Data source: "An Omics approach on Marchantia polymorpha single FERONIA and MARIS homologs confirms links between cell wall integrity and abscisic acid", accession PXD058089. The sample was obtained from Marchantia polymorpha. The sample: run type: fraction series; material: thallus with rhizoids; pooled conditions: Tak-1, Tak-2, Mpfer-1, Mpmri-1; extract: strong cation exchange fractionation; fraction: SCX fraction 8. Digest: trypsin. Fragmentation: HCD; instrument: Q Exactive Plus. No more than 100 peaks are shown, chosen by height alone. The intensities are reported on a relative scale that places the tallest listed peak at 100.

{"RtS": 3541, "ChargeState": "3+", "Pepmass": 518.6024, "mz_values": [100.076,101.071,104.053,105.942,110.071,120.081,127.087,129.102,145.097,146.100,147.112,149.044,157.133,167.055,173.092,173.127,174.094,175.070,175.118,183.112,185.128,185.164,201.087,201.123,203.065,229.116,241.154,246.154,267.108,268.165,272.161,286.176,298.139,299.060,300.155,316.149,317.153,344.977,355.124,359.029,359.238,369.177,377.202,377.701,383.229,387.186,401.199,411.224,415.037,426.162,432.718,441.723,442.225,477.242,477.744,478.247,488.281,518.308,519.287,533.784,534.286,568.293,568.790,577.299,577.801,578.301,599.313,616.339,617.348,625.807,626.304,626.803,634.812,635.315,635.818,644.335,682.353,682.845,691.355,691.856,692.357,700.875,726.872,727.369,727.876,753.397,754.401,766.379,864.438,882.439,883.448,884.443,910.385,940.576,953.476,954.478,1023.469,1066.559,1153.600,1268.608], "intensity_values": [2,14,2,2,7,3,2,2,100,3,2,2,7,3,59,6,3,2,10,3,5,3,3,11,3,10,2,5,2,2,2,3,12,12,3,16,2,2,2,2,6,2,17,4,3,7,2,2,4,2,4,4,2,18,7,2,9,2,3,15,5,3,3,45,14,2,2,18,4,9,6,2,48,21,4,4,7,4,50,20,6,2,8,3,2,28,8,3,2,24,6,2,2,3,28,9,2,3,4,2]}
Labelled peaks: 175.118 is y1 +R, 246.154 is y2 +A, 359.238 is y3 +I, 488.281 is y4 +E, 616.339 is y5 +Q, 753.397 is y6 +H, 377.202 is y6^2+, 882.439 is y7 +E, 441.723 is y7^2+, 953.476 is y8 +A, 477.242 is y8^2+, 1066.559 is y9 +L, 533.784 is y9^2+, 1153.600 is y10 +S, 577.299 is y10^2+, 1268.608 is y11 +D, 634.812 is y11^2+, 691.355 is y12^2+ +L, 726.872 is y13^2+ +A, 173.092 is b2 +TA, 286.176 is b3 +L, 401.199 is b4 +D, 599.313 is y5-17, 432.718 is y7-18^2+, 568.293 is y10-18^2+, 625.807 is y11-18^2+, 682.353 is y12-18^2+, 682.845 is y12-17^2+, 268.165 is b3-18, 145.097 is a2, 157.133 is int. AL-28, 173.127 is int. SL-28, 175.070 is int. DS-28, 183.112 is int. SL-18, 185.128 is int. AL, 201.087 is int. AE, 201.123 is int. SL, 203.065 is int. DS, 229.116 is int. LD, 267.108 is int. EH, 272.161 is int. SLA, 298.139 is int. LDS-18, 300.155 is int. ALD, 316.149 is int. LDS, 387.186 is int. ALDS, 442.225 is int. QEIA, 101.071 is imm(Q), 110.071 is imm(H), 146.100 is a2 13C, 174.094 is b2 13C, 317.153 is int. LDS 13C, 377.701 is y6^2+ 13C, 477.744 is y8^2+ 13C, 478.247 is y8^2+ 13C2, 534.286 is y9^2+ 13C, 568.790 is y10-18^2+ 13C, 577.801 is y10^2+ 13C, 578.301 is y10^2+ 13C2, 626.304 is y11-18^2+ 13C, 626.803 is y11-18^2+ 13C2, 635.315 is y11^2+ 13C, 635.818 is y11^2+ 13C2, 691.856 is y12^2+ 13C, 692.357 is y12^2+ 13C2, 727.369 is y13^2+ 13C, 727.876 is y13^2+ 13C2, 754.401 is y6 13C, 883.448 is y7 13C, 954.478 is y8 13C
Candidates, best first:
#1 TALDSLAEHQEIAR (confident, 99%)
Monoisotopic mass: 1552.7845 Da; Bond coverage: 13 of 13; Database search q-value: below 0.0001; Source protein: Ribonuclease (AXG93_1027s1120, A0A176W327); Taxon: Marchantia polymorpha; Residues whose order the peaks leave open: none